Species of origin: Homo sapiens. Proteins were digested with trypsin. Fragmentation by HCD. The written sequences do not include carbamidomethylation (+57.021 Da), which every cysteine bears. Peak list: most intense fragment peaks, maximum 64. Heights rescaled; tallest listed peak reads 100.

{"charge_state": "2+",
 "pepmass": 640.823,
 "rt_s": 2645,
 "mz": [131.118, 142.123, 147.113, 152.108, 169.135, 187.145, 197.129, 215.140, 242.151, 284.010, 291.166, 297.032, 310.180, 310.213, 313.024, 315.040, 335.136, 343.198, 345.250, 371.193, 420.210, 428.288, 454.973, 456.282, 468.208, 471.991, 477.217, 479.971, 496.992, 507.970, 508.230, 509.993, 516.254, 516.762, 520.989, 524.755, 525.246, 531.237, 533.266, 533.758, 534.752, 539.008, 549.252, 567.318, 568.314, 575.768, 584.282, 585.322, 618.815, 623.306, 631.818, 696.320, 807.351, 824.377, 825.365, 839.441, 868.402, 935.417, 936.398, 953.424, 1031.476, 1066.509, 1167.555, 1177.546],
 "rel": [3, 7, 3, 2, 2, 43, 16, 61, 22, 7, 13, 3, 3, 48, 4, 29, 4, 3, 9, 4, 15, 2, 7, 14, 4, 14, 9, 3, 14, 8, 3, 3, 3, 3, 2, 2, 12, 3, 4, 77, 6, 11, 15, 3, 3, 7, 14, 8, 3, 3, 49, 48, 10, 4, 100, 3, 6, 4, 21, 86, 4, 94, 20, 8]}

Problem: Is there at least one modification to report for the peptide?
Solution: Yes. Reportable: deamidation on Q7.

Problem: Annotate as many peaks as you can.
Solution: y7 at 825.365, y9 at 1066.509, y8 at 953.424, y9 2+ at 533.758, b2 at 215.140, precursor-H2O 2+ at 631.818, b3-H2O at 310.213, y6 at 696.320, a2 at 187.145, int. LQ at 242.151, y8-NH3 at 936.398, y10 at 1167.555, b2-H2O at 197.129, y4 at 420.210, y5 at 549.252, b4 at 456.282, y10 2+ at 584.282, y3 at 291.166, y9-NH3 2+ at 525.246, y7-H2O at 807.351, y8 2+ at 477.217, b5 at 585.322, y10-NH3 2+ at 575.768, int. LQE at 371.193, y8-H2O 2+ at 468.208, y8-H2O at 935.417, int. TLQ at 343.198, y1 at 147.113, b5-H2O at 567.318, y5-H2O at 531.237, a4 at 428.288, y9-H2O 2+ at 524.755

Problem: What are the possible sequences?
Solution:
* LTLQEFQ[Deamidated]EGSK (prob. 99%)

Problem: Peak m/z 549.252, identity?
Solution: It is y5 at m/z 549.252: the last 5 residues (QEGSK), charge 1+.

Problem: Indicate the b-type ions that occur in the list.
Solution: b2, b4 and b5.

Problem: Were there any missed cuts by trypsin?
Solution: No missed cleavages.